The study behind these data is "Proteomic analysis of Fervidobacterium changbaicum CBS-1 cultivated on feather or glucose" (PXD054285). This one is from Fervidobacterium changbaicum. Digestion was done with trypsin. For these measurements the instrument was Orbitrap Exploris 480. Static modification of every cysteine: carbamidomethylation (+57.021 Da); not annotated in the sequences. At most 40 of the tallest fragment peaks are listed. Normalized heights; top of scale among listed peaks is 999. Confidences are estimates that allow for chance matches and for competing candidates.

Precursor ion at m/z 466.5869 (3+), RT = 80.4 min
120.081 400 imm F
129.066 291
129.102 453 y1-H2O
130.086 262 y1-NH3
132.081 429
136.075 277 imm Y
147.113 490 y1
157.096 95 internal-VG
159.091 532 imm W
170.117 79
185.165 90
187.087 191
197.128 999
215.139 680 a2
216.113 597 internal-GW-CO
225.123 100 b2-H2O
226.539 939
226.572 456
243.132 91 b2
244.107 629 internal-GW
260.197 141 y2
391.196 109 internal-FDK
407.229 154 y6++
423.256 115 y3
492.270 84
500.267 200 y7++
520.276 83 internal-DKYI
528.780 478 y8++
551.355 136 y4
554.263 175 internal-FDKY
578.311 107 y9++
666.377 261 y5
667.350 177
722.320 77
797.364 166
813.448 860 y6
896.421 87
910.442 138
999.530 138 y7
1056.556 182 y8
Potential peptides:
#1 EIVGWFDKYIK - 99%
Cleavages seen: 9 of 10
Source protein: S9 family peptidase (CBS1_05300, A0ABX5QRZ7)
Protein's organism: Fervidobacterium changbaicum
Neutral mass: 1396.739 Da
Order not shown by the fragments: E1-I2